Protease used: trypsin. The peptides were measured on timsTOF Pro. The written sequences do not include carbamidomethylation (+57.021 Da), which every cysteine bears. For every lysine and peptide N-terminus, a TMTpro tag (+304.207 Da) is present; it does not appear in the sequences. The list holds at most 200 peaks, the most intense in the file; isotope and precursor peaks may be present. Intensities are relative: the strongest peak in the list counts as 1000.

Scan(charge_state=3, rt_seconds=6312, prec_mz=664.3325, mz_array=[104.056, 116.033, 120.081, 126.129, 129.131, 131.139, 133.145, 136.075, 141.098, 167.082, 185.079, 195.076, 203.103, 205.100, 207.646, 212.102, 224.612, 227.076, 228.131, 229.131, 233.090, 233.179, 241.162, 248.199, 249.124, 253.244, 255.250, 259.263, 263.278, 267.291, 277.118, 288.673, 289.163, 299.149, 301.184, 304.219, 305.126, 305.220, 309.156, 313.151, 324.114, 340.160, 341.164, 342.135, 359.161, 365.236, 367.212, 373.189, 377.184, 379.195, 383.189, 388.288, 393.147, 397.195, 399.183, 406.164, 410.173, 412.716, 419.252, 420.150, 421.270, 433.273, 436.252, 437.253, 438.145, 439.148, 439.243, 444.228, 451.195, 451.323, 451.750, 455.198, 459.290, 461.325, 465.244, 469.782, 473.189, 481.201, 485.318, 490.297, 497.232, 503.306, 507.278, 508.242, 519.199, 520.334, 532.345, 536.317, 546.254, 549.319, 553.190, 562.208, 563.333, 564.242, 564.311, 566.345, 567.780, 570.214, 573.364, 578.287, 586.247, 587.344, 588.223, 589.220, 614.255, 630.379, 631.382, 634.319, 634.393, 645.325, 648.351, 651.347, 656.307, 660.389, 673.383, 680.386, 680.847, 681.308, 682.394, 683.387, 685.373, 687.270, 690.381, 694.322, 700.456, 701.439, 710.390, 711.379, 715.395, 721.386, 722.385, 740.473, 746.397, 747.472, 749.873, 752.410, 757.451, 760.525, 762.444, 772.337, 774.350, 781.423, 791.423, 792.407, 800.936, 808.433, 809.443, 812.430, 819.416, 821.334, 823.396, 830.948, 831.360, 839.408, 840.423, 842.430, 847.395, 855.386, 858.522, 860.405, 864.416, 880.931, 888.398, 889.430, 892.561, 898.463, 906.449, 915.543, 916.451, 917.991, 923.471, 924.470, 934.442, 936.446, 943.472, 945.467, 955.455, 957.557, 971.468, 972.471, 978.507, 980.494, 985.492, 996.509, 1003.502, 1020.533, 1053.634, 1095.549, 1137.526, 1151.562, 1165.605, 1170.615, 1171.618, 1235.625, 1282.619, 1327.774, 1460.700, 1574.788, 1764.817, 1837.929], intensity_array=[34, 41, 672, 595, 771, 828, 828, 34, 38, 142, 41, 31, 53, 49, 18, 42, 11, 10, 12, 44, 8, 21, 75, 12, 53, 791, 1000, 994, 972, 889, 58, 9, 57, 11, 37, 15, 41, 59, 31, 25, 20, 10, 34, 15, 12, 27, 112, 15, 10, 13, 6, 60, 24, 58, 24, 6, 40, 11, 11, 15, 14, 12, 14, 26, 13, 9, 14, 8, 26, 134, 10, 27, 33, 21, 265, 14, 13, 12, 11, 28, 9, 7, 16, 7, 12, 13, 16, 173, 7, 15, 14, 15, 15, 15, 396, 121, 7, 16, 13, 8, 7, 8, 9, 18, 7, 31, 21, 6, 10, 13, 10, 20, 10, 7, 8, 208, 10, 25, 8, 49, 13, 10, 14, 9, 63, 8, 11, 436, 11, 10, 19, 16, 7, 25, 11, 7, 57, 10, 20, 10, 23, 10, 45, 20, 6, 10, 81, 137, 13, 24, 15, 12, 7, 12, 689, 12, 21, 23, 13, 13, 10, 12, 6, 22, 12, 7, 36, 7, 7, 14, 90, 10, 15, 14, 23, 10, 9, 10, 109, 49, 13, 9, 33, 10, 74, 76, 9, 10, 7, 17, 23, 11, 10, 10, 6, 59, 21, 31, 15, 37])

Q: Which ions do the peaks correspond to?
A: tag reporter (131.139), tag reporter (133.145), tag reporter (129.131), b4+ (840.423), immonium F (120.081), tag reporter (126.129), b3+ (711.379), b2+ (564.311), b1+ (465.244), y3+ (680.386), a2+ (536.317), a4+ (812.430), y1+ (451.323), y2+ (566.345), b5+ (971.468), y5+ (923.471), y6+ (1020.533), y6-NH3+ (1003.502), a3+ (683.387), b5+ M+1 (972.471), y4-H2O+ (791.423), y5-NH3+ (906.449), a1+ (437.253), a5+ (943.472), y4-NH3+ (792.407), y7+ (1151.562), internal PNEND (570.214), y2-NH3+ (549.319), y5+ M+1 (924.470), y7-NH3++ (567.780)

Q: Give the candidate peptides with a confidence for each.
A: CVFEMPNENDK
Posterior probability: 0.99